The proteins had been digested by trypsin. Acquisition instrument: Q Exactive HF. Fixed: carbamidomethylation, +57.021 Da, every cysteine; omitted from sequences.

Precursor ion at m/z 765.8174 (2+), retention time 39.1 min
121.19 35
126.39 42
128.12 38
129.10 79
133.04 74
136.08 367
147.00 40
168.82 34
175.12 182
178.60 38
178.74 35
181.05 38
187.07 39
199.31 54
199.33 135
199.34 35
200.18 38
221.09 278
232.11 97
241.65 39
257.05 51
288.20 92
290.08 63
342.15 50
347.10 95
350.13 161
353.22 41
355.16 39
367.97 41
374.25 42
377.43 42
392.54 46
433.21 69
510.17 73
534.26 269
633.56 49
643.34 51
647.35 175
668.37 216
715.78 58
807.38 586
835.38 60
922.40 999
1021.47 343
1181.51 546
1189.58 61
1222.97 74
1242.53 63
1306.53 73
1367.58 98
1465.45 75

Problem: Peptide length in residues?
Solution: 13 residues in total.

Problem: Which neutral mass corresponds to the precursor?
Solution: 1529.620 Da, where the mass equals 2 times (m/z − 1.00728).

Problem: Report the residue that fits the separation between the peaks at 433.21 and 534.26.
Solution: Observed difference: 101.05. Matching residue: threonine (T). Residue mass: 101.05.

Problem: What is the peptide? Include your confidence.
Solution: YGECVDCLTSGNR
Confidence: secure, 99%

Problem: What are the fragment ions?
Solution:
* 922.40 = y8
* 807.38 = y7
* 1181.51 = y10
* 136.08 = Imm-Y
* 1021.47 = y9
* 221.09 = b2
* 534.26 = y5
* 175.12 = y1
* 647.35 = y6
* 350.13 = b3
* 1367.58 = y12
* 347.10 = GEC internal
* 133.04 = Imm-C(cam)
* 510.17 = b4
* 433.21 = y4
* 290.08 = EC internal
* 187.07 = GE internal

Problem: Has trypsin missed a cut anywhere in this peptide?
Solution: No.